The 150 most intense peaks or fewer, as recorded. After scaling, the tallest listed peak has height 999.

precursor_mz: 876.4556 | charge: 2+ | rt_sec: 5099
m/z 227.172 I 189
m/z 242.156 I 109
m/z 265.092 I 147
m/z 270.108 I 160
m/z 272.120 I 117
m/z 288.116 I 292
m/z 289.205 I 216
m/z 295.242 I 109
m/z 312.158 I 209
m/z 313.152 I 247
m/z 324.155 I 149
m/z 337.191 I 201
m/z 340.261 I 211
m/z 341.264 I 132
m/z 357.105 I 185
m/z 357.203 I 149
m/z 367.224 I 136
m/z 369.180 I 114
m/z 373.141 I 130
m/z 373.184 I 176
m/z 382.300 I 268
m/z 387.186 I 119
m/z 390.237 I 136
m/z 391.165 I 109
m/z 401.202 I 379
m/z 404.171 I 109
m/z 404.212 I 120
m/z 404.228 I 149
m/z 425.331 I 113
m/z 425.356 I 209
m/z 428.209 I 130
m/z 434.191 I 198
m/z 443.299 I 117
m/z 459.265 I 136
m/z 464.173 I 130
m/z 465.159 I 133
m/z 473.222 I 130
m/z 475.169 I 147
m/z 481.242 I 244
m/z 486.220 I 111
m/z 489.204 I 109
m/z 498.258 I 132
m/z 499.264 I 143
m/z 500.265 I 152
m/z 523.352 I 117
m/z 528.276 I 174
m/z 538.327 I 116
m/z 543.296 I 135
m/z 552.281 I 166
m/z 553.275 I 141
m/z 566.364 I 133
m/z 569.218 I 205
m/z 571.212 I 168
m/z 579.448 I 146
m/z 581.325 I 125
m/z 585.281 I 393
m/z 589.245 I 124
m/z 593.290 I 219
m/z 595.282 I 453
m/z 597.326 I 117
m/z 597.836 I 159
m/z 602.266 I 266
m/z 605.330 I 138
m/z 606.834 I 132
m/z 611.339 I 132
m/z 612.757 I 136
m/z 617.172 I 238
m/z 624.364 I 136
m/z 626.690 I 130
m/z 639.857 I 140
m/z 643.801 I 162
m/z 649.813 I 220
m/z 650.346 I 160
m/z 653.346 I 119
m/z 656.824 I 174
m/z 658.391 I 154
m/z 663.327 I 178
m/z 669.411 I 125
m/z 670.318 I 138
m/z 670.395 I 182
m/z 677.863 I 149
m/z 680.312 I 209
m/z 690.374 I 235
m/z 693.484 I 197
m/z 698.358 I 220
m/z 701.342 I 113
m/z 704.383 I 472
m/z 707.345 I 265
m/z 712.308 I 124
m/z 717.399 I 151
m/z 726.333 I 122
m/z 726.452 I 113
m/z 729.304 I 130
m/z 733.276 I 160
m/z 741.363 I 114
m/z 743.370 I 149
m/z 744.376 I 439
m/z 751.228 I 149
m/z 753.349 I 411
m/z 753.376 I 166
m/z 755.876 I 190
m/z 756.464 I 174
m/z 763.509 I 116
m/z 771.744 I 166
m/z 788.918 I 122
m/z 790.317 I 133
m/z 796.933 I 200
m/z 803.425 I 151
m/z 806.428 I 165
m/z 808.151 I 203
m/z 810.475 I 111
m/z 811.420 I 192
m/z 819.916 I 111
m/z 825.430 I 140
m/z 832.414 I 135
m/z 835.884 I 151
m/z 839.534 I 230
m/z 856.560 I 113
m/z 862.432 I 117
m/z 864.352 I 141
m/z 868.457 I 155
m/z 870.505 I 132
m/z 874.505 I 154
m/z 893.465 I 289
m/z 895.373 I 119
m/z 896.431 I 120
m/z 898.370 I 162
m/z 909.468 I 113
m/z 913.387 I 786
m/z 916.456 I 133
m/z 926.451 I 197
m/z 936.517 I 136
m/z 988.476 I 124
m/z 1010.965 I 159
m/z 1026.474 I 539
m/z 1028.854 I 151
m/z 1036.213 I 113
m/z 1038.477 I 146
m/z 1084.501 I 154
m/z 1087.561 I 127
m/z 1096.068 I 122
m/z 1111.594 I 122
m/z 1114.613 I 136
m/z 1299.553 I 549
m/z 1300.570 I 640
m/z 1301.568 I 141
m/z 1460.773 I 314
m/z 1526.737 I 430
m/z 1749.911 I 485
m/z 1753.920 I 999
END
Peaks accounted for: y5 = 595.282 | y7 +SA = 753.349 | y8 +C[Carbamidomethyl] = 913.387 | y9 +L = 1026.474 | y12 +DTG = 1299.553 | y15^2 +LLI = 819.916 | b2 +IL = 227.172 | b3 +L = 340.261 | b6 +IDT = 669.411 | b7 +G = 726.452 | b8 +L = 839.534 | y8-H2O = 895.373
Best candidate: ILLIDTGLC[Carbamidomethyl]SAYAGER
P(correct): 0.90
Alternative assignments: none
Modifications: carbamidomethylation on C9
Chemical formula: C76H126N20O25S
Monoisotopic mass: 1750.8924 Da
Stretches of unproven order: D5-T6, S10-A11, Y12-R16

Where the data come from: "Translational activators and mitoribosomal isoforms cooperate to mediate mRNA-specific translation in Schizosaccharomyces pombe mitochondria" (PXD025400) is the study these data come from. Taxonomy: Schizosaccharomyces pombe 927. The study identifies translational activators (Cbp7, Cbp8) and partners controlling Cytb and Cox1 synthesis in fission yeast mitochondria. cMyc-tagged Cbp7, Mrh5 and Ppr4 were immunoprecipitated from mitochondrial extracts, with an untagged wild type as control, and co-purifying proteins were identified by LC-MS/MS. Experimental condition: material: mitochondria; extract: anti-cMyc immunoprecipitate. Enzyme: trypsin. Measurements were performed with timsTOF Pro as the instrument.